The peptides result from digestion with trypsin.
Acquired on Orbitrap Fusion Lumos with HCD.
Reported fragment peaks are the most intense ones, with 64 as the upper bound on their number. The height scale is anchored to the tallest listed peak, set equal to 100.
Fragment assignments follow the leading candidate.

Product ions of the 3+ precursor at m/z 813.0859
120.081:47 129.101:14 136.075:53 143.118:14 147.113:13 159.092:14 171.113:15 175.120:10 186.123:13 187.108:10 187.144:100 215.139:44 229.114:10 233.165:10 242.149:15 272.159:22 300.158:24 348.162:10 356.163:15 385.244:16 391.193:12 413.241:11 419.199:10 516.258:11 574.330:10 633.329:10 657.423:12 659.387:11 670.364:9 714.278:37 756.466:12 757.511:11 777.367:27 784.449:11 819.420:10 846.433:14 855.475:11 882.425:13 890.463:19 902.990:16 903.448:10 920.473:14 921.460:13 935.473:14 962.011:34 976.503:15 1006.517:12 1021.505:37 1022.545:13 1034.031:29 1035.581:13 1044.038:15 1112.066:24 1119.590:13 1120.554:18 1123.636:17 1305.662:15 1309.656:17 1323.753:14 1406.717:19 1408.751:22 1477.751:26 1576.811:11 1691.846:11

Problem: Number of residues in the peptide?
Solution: Peptide length = 22 residues.

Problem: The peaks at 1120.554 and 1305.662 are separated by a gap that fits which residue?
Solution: The spacing comes out at 185.108. That corresponds to lysine (K) with carbamidomethylation, residue mass 185.116.

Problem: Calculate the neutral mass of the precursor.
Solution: 2436.236 Da, where the mass equals 3 times (m/z − 1.00728).

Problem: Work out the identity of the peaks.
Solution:
- y1, 147.113
- y7, 777.367
- y8, 890.463
- y9, 1021.505
- y10, 1120.554
- y11, 1305.662
- y12, 1406.717
- y13, 1477.751
- y14, 1576.811
- y15, 1691.846
- y15++, 846.433
- y17++, 976.503
- y18++, 1034.031
- y20++, 1112.066
- b2, 215.139
- b3, 272.159
- b6, 633.329
- y1-H2O, 129.101
- a2, 187.144
- LG-CO internal, 143.118
- LG internal, 171.113
- IGE internal, 300.158
- F immonium, 120.081

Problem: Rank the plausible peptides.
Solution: {"TLGVDFIDVATK[Carbamidomethyl]VMIGESIDEK": "90%"}